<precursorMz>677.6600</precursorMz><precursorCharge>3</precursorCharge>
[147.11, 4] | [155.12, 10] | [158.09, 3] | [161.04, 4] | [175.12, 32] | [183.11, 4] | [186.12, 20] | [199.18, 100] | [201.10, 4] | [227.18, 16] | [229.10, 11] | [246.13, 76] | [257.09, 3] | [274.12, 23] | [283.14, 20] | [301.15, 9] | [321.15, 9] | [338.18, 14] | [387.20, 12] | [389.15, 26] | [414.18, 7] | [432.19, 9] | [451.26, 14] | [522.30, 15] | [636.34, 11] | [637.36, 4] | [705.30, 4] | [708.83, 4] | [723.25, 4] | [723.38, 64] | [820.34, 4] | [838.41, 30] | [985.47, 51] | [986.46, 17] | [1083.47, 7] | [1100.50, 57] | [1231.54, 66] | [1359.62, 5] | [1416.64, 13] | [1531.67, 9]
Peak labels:
175.12 y1
338.18 y2
451.26 y3
522.30 y4
636.34 y5
723.38 y6
838.41 y7
985.47 y8
1100.50 y9
1231.54 y10
1359.62 y11
1416.64 y12
708.83 y12^2
1531.67 y13
227.18 b2
387.20 b3
158.09 y1-NH3
321.15 y2-NH3
1083.47 y9-NH3
199.18 a2
186.12 int GK
246.13 int IC[Carbamidomethyl]-CO
274.12 int IC[Carbamidomethyl]
301.15 int DGK
389.15 int C[Carbamidomethyl]LD
432.19 int DGKM
Likeliest peptide: LIC[Carbamidomethyl]LDGKMN[Deamidated]FDSNALYR
Confidence in the match: confident
Modified residues: carbamidomethylation on C3 and deamidation on N9
Molecular formula: C88H139N23O28S2
Calculated mass: 2029.9601 Da
Intensity explained: 87%
Cleavages seen: 15 of 16
Order taken from the database: none

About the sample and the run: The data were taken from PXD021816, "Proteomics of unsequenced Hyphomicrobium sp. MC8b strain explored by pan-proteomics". Source organism: Hyphomicrobium sp. MC8b. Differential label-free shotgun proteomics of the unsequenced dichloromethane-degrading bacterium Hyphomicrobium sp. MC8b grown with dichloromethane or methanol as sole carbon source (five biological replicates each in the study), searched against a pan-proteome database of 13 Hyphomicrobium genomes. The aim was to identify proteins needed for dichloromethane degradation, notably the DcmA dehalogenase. Sample conditions: strain: MC8b; material: cells; medium: mineral minimal medium; time: exponential phase; genome: PRJEB40967. Digested with trypsin. MS/MS acquired on Q Exactive HF.